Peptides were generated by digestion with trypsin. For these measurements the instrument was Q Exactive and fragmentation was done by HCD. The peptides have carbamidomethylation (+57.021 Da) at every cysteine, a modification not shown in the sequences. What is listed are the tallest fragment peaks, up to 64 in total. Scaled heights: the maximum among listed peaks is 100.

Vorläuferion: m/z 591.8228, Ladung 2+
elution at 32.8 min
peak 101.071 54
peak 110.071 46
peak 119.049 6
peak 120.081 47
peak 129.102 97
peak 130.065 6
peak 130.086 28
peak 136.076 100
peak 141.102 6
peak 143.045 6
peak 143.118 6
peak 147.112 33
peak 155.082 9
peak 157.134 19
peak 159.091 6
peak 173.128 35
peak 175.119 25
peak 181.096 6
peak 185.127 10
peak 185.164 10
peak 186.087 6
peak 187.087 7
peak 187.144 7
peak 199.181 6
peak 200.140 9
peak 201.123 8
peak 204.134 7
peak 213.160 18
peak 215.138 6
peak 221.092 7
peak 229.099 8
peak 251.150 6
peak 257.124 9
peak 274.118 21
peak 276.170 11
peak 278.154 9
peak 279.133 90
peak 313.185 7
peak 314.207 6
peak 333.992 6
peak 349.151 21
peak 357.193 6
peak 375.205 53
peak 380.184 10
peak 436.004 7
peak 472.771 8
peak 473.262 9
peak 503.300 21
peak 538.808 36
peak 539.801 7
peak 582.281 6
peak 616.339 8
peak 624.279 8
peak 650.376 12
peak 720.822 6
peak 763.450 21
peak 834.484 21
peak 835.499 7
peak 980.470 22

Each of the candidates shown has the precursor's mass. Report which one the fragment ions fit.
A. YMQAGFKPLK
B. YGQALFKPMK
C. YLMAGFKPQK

Choice B (YGQALFKPMK). Totals of matched b and y ions: 1 for A, 9 for B and 1 for C.

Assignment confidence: 0.99
Fragment matches: y1 (147.112) | y2 (278.154) | y3 (375.205) | y4 (503.300) | y5 (650.376) | y6 (763.450) | y7 (834.484) | b2 (221.092) | b3 (349.151) | y1-H2O (129.102) | y1-NH3 (130.086) | y3-H2O (357.193) | y8-NH3^2 (473.262) | int(GQA) (257.124) | int(QAL) (313.185) | imm. Q (101.071) | imm. F (120.081) | imm. Y (136.076)